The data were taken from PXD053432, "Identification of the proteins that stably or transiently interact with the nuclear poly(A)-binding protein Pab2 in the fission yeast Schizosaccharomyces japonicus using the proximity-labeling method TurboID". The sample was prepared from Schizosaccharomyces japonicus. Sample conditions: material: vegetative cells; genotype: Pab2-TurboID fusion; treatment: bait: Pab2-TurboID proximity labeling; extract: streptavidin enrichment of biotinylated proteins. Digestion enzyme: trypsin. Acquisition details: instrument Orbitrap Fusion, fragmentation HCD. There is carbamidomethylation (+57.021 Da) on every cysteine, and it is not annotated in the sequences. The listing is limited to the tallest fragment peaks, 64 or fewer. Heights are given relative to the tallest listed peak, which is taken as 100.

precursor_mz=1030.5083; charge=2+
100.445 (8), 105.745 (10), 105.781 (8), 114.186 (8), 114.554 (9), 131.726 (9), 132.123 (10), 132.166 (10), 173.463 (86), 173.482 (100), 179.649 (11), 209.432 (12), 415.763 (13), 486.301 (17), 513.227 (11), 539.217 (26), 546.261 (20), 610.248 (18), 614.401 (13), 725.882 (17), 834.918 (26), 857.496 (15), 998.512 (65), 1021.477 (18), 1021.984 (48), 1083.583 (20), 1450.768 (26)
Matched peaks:
486.301  y4
614.401  y5
857.496  y8
1083.583  y10
1450.768  y14
725.882  y14++
834.918  y16++
539.217  b4
610.248  b5
998.512  p-CH4SO++
1021.984  p-NH3++
Putative peptide: DYLM(ox)APVGNPEGADKPNKK
Assignment confidence: 0.90
Next best: -
Formula: C89H142N24O30S
Monoisotopic mass: 2059.0044 Da
From protein: Fructose-bisphosphate aldolase (SJAG_01310, B6K0B6)
Location: 308-326
Species: Schizosaccharomyces japonicus
Neutral mass: 2059.002 Da